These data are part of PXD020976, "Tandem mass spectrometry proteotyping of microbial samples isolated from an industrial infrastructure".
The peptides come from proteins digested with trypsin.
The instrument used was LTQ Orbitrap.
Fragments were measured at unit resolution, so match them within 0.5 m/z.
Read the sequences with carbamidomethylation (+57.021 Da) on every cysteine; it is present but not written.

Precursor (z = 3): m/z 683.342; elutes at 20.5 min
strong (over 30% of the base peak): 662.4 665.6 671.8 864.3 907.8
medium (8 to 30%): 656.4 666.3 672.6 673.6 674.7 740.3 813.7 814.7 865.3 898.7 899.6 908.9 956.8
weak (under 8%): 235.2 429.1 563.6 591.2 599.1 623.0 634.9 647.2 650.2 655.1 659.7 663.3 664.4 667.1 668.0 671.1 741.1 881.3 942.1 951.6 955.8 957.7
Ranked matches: {"M[Oxidation]SSTFIGNSTSIQDLFKR": "60%", "M[Oxidation]SSTFIGNSTSIQDIFKR": "30%"}
Mass alone cannot separate the I and L versions.
Observed mass: 2047.004 Da
Assigned peaks, assuming the first: y15^2+ = 864.3; y16^2+ = 907.8; b7 or y13^2+ = 740.3; y14^2+ = 813.7; y16-H2O^2+ = 898.7; y11^2+ = 655.1; b2 = 235.2; y17-H2O^2+ = 942.1